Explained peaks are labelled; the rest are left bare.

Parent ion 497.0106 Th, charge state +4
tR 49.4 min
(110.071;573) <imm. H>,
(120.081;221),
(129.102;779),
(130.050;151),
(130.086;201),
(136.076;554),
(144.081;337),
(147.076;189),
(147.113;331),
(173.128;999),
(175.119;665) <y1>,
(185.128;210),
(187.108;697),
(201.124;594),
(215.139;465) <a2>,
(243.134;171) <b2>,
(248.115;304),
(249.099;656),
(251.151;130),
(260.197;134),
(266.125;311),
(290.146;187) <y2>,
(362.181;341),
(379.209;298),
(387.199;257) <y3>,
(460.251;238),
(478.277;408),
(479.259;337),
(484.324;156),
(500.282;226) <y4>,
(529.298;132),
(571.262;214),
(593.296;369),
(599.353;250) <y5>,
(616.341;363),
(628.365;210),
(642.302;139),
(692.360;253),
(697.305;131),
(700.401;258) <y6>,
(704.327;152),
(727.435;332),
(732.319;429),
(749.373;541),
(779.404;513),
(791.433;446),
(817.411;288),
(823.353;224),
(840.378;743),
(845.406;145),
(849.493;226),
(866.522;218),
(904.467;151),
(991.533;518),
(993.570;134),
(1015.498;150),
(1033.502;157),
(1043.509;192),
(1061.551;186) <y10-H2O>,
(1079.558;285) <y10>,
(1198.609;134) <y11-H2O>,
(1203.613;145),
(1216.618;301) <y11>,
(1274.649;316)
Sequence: IEGVQELHGANHTVIPDR [high, 99%]
Formula: C85H137N27O28; Explained intensity: 19%; Bonds covered: 9 of 17; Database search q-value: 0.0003; Precursor neutral mass: 1984.013 Da; Order not fixed by the main ion series: I1-E2, G3-L7, G9-H12

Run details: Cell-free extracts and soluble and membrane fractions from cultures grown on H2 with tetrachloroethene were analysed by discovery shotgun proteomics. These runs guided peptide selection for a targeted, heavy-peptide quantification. Sonication lysis, ultracentrifugation into soluble and membrane fractions, RapiGest, reduction/alkylation, Trypsin/LysC digestion, C18 stage tip; nanoLC C18 150 min gradient on Orbitrap Exploris 480, DDA top10 HCD. Digest: trypsin. The instrument in this experiment was Orbitrap Exploris 480.